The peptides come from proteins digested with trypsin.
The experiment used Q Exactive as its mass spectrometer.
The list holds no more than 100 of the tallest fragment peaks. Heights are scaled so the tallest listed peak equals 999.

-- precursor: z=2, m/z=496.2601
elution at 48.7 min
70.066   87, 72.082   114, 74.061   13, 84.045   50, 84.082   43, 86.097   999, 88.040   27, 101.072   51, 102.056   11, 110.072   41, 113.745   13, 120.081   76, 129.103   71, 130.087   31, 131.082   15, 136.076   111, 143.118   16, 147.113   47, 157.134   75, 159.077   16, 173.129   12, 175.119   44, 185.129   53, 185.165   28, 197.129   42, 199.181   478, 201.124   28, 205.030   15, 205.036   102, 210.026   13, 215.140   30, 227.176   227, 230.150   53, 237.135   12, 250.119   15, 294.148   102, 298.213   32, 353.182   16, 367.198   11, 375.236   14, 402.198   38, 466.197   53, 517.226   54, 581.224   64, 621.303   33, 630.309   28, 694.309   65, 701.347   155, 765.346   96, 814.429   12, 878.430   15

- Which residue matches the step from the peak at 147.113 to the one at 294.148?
  It works out to 147.035, which fits methionine (M) with oxidation (residue mass 147.035).

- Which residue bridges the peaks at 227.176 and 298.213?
  The residue mass of alanine (A) is 71.037, which matches the gap of 71.037.

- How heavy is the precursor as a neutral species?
  From (m/z − 1.00728) × 2 we get 990.506 Da.

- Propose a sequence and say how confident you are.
  LLALDGDM(ox)K (prob. 0.99)

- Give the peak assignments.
  84.082  immonium K-NH3
86.097  immonium L/I
88.040  immonium D
129.103  y1-H2O
130.087  y1-NH3
147.113  y1
157.134  internal LA-CO
185.129  internal LA
199.181  a2
227.176  b2
230.150  y2-CH4SO
294.148  y2
298.213  b3
402.198  y4-CH4SO
466.197  y4
517.226  y5-CH4SO
581.224  y5
630.309  y6-CH4SO
694.309  y6
701.347  y7-CH4SO
765.346  y7
814.429  y8-CH4SO
878.430  y8

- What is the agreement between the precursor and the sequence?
  Theory gives m/z 496.2601; the error is then +0.1 ppm.